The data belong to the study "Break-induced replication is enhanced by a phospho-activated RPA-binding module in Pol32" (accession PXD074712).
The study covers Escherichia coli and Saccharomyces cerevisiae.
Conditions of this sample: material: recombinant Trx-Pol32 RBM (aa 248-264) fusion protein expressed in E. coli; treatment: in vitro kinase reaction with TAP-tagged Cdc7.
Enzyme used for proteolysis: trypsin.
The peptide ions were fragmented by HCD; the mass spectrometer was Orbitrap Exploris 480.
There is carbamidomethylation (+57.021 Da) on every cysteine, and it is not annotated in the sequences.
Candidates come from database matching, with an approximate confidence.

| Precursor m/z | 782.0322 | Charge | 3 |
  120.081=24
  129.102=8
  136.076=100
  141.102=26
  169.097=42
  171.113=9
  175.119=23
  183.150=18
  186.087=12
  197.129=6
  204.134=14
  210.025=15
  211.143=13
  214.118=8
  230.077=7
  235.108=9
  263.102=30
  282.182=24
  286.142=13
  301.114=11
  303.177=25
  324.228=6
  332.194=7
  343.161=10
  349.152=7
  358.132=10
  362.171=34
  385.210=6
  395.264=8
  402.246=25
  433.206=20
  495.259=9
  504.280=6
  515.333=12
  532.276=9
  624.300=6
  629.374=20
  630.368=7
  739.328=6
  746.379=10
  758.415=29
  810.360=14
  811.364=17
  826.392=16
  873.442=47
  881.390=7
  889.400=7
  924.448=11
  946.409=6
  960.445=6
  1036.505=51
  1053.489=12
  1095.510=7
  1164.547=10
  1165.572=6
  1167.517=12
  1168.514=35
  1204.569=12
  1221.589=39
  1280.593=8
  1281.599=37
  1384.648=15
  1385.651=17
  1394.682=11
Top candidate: FDVAVGANDAYGQYDENLVQR (confidence 0.99)
Error: -0.8 ppm; Bonds covered: 15 of 20; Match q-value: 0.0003; Source protein: FKBP-type peptidyl-prolyl cis-trans isomerase SlyD (slyD, P0A9L1); Position in protein: 58-78; Species: Escherichia coli; Measured neutral mass: 2343.075 Da
Assignments: Imm-F at 120.081 | Imm-Y at 136.076 | int(VA) at 171.113 | y1 at 175.119 | int(AN) at 186.087 | int(ND) at 230.077 | a2 at 235.108 | b2 at 263.102 | int(DVA) at 286.142 | int(AND) at 301.114 | y2 at 303.177 | int(YGQ) at 349.152 | b3 at 362.171 | int(DVAV) at 385.210 | y3 at 402.246 | b4 at 433.206 | a5 at 504.280 | y4 at 515.333 | b5 at 532.276 | y5 at 629.374 | y6 at 758.415 | y7 at 873.442 | b9 at 889.400 | b10 at 960.445 | y8 at 1036.505 | y10-NH3 at 1204.569 | y10 at 1221.589 | y11 at 1384.648 | y11 isotope at 1385.651